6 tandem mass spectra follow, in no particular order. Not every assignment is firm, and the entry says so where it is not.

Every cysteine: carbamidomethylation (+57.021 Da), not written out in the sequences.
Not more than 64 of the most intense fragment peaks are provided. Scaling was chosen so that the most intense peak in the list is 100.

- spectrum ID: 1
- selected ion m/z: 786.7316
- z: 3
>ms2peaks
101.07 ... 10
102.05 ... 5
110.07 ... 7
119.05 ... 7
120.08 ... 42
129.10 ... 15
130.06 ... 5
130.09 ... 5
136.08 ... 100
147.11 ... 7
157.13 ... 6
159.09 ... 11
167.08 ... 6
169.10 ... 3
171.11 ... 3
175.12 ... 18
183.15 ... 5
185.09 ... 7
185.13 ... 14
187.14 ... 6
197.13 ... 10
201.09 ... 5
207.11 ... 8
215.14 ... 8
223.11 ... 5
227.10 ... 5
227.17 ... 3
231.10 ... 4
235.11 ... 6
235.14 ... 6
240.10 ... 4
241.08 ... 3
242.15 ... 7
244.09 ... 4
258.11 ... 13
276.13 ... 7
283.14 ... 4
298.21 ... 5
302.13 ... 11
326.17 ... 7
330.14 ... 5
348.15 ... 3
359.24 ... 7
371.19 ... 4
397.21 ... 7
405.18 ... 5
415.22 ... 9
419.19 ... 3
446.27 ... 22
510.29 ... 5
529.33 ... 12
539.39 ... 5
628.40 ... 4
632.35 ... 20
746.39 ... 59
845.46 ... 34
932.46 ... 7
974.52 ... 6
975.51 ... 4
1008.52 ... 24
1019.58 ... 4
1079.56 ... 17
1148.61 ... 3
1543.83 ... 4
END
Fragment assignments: imm(Q) at 101.07; imm(E) at 102.05; imm(F) at 120.08; imm(Y) at 136.08; AL-CO internal at 157.13; imm(W) at 159.09; PS-H2O internal at 167.08; y1 at 175.12; PS internal at 185.09; AL internal at 185.13; a2 at 187.14; b2-H2O at 197.13; EA internal at 201.09; YA-CO internal at 207.11; b2 at 215.14; EP internal at 227.10; TE internal at 231.10; YA internal at 235.11; QE-H2O internal at 240.10; QE internal at 258.11; FQ internal at 276.13; TEA internal at 302.13; b3-H2O at 326.17; PSY-H2O internal at 330.14; PSY internal at 348.15; y3 at 359.24; b4-H2O at 397.21; FQE internal at 405.18; b4 at 415.22; PSYA internal at 419.19; y4 at 446.27; b5-H2O at 510.29; y5 at 632.35; y6 at 746.39; y7 at 845.46; y8 at 1008.52; y9 at 1079.56
Peptide: LTEALFQEPSYAYVNWSAIR - secure, 99%
Theoretical neutral mass: 2357.1692 Da

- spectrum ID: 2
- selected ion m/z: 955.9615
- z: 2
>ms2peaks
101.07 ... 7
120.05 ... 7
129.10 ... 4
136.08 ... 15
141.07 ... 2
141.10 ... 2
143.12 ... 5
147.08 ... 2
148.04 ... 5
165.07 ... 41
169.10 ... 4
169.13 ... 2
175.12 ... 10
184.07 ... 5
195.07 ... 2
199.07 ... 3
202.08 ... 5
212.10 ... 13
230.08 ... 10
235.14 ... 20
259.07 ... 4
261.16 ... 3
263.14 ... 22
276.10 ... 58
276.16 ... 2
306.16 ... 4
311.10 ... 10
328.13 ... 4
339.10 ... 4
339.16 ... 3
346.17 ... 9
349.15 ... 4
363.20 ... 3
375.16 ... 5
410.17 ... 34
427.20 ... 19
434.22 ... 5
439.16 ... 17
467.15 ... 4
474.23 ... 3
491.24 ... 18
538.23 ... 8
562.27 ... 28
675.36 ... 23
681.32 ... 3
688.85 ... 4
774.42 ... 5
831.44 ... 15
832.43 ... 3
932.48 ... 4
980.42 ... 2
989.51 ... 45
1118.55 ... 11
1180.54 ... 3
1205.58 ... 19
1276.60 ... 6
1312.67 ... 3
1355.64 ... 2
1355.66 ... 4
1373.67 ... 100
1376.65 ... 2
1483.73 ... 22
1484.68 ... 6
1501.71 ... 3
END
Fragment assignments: imm(Q) at 101.07; imm(Y) at 136.08; PA-CO internal at 141.10; PA internal at 169.10; y1 at 175.12; a2 at 235.14; b2 at 263.14; M(+15.99)Q internal at 276.10; y2 at 306.16; YM(+15.99) internal at 311.10; b3-CH4SO at 346.17; b3 at 410.17; y4 at 434.22; YM(+15.99)Q internal at 439.16; b4-CH4SO at 474.23; y5 at 491.24; b4 at 538.23; y6 at 562.27; y7 at 675.36; y8 at 774.42; y9 at 831.44; y10 at 932.48; y11 at 989.51; y12 at 1118.55; y13 at 1205.58; y15-H2O at 1355.66; y15 at 1373.67; y16-H2O at 1483.73
Peptide: VYM(+15.99)QPASEGTGVIAGGAMR - secure, 99%
Theoretical neutral mass: 1909.9026 Da

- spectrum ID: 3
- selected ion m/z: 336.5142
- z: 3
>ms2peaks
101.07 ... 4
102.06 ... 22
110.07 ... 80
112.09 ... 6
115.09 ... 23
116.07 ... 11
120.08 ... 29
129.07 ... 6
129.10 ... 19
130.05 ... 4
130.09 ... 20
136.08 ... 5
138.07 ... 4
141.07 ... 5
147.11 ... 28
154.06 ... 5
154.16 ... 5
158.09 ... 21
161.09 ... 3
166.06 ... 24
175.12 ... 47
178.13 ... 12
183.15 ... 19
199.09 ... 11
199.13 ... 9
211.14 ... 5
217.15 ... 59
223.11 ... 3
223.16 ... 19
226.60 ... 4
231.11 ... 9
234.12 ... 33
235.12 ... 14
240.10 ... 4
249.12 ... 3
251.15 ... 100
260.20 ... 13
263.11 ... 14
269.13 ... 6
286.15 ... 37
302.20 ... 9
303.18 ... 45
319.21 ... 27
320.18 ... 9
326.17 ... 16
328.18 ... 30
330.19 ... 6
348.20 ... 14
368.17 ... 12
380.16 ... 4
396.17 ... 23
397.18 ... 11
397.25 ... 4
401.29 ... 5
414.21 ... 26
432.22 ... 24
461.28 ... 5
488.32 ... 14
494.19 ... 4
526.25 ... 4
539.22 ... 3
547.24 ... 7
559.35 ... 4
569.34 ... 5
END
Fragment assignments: imm(Q) at 101.07; imm(E) at 102.06; imm(H) at 110.07; imm(R-NH3) at 112.09; y1-NH3 at 158.09; y1 at 175.12; PL-CO internal at 183.15; PL internal at 211.14; a2 at 223.16; HP internal at 235.12; b2 at 251.15; y2-NH3 at 286.15; y2 at 303.18; PLD internal at 326.17; b3-H2O at 330.19; b3 at 348.20; y3-H2O at 414.21; y3 at 432.22; b4 at 461.28; y4 at 547.24
Peptide: LHPLDEQR - secure, 99%
Theoretical neutral mass: 1006.5196 Da

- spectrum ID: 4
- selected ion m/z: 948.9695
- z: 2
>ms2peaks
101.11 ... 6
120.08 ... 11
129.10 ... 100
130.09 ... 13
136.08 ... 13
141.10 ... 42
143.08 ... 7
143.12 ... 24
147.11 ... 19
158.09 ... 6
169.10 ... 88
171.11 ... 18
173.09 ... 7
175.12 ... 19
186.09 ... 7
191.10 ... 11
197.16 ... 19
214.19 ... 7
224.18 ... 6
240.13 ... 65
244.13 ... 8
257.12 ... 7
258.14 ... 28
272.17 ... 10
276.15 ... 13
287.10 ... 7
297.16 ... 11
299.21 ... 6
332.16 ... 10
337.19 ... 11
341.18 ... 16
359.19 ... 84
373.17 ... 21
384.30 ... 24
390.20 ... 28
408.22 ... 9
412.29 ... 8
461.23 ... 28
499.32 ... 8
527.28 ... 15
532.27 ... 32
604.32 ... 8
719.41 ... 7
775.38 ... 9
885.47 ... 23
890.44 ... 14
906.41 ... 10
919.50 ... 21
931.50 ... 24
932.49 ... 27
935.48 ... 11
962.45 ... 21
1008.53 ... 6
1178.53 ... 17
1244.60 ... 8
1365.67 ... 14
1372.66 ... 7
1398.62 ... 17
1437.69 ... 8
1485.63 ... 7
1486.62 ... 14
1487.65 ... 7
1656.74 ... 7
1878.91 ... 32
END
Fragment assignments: a1 at 101.11; y1-H2O at 129.10; y1-NH3 at 130.09; imm(Y) at 136.08; y1 at 147.11; a2 at 214.19; b2-H2O at 224.18; NAA internal at 257.12; y2-H2O at 258.14; y2 at 276.15; b3 at 299.21; y3-NH3 at 373.17; a4 at 384.30; y3 at 390.20; b4 at 412.29; y4 at 461.23; b5 at 499.32; y5 at 532.27; b7 at 719.41; b9 at 935.48; y10 at 962.45; y12 at 1178.53; b14 at 1365.67; y14 at 1398.62; y15 at 1485.63
Peptide: KIGISGYTDSTGNAAANEK - secure, 99%
Theoretical neutral mass: 1895.9225 Da

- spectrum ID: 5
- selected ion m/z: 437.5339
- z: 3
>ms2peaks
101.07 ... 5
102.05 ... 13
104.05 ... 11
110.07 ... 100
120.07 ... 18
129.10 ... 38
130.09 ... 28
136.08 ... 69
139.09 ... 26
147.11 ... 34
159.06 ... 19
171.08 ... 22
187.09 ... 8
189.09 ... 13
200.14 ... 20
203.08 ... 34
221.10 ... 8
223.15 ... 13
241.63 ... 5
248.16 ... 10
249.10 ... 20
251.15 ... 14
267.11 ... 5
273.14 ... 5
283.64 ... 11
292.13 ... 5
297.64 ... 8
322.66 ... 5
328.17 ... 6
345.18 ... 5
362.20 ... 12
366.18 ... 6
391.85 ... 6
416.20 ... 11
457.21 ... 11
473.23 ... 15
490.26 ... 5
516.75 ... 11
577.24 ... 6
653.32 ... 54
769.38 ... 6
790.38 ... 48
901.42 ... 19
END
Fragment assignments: imm(Q) at 101.07; imm(E) at 102.05; imm(M) at 104.05; imm(H) at 110.07; y1-H2O at 129.10; y1-NH3 at 130.09; imm(Y) at 136.08; y1 at 147.11; y2 at 248.16; EH-H2O internal at 249.10; EH internal at 267.11; YQ internal at 292.13; b3-CH4SO at 328.17; y3-NH3 at 345.18; y3 at 362.20; p-CH4SO^3 at 416.20; b4-CH4SO at 457.21; y4-NH3 at 473.23; y4 at 490.26; y8^2 at 516.75; y5 at 653.32; y6 at 790.38; y7-H2O at 901.42
Peptide: M(+15.99)MLEHYQNTK - favoured, 75%; else MM(+15.99)LEHYQNTK - outside chance, 20%

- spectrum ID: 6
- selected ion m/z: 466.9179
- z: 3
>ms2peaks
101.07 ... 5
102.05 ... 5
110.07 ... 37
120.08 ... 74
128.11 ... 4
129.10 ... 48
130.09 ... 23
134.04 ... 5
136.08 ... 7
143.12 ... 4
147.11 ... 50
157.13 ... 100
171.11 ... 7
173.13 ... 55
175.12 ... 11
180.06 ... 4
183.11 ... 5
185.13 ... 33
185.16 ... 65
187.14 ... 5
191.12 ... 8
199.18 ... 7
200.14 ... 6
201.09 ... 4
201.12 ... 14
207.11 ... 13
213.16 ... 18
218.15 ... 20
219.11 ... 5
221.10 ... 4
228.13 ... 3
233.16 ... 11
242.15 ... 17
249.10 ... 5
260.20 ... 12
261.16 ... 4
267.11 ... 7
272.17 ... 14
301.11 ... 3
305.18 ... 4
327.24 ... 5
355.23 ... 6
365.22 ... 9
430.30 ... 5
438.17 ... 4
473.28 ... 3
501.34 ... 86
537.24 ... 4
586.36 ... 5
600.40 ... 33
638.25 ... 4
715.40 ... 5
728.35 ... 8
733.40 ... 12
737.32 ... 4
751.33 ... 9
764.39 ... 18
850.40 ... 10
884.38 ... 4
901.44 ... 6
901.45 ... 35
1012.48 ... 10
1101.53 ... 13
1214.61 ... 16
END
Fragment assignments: imm(E) at 102.05; imm(H) at 110.07; imm(F) at 120.08; y1-H2O at 129.10; y1-NH3 at 130.09; y1 at 147.11; a2 at 157.13; y3^2 at 183.11; b2 at 185.13; FA-CO internal at 191.12; y2-H2O at 200.14; AE internal at 201.09; y2-NH3 at 201.12; y2 at 218.15; FA internal at 219.11; EH-H2O internal at 249.10; EH internal at 267.11; GNE internal at 301.11; y3 at 365.22; EHGN internal at 438.17; y7 at 764.39; y8 at 901.45; y9-H2O at 1012.48; y10 at 1101.53; y11 at 1214.61
Peptide: ALLAEHGNEVFAK - secure, 99%
Theoretical neutral mass: 1397.7303 Da

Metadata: Digestion of the proteins employed trypsin. MS used: Q Exactive. The peak lists were processed by MaxQuant, which moves fragments of known charge to their 1+ m/z.